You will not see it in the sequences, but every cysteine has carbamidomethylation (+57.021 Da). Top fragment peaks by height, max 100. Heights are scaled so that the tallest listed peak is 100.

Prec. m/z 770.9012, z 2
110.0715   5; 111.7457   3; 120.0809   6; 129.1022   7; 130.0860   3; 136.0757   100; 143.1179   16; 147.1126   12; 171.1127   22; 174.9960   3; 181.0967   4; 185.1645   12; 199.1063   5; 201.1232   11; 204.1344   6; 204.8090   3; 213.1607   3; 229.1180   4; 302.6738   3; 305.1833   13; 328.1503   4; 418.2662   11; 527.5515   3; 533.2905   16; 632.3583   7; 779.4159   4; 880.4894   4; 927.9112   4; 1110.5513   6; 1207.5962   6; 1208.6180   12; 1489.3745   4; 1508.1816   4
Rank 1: GIYPTETFVN[+0.9840]LTGK, 0.99
Theoretical neutral mass: 1539.7821 Da; Mass error: +3.7 ppm; Bonds covered: 10 of 13; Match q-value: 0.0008; Order not shown by the fragments: G1-I2, Y3-P4, T5-E6
Peak assignments: 120.08 imm. F, 129.10 y1-H2O+, 130.09 y1-NH3+, 136.08 imm. Y, 143.12 a2+, 147.11 y1+, 171.11 b2+, 181.10 internal PT-H2O, 199.11 internal PT, 201.12 internal N[+0.9840]L-CO, 204.13 y2+, 229.12 internal N[+0.9840]L, 305.18 y3+, 328.15 internal PTE, 418.27 y4+, 533.29 y5+, 632.36 y6+, 779.42 y7+, 880.49 y8+, 1110.55 y10+

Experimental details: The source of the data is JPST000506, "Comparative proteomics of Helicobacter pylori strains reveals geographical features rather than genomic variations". Conditions of this sample: organism: Helicobacter pylori. Proteolysis: trypsin.